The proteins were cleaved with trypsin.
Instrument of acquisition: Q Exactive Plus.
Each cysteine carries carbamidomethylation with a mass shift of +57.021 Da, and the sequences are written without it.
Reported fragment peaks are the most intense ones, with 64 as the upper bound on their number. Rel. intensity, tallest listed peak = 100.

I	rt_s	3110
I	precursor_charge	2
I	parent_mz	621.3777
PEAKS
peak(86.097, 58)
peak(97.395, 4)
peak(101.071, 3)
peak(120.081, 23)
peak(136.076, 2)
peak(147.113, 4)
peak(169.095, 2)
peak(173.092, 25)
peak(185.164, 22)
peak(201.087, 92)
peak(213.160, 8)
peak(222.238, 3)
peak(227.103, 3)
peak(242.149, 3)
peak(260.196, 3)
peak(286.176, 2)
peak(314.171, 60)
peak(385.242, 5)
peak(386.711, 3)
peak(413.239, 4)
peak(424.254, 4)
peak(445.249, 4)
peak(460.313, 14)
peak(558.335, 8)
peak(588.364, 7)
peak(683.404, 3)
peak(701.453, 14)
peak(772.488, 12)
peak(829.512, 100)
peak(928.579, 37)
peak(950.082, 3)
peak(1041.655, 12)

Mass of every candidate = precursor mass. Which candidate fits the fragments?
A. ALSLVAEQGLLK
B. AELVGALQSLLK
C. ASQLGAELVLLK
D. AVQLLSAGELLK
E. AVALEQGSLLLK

Answer B: AELVGALQSLLK.

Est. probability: 99%
Peak annotations:
829.512,y8
201.087,b2
314.171,b3
86.097,immonium L/I
928.579,y9
173.092,a2
185.164,int LV-CO
701.453,y6
460.313,y4
772.488,y7
1041.655,y10
213.160,int LV
588.364,y5
385.242,a4
147.113,y1
413.239,b4
101.071,immonium Q
260.196,y2
242.149,int LQ
286.176,a3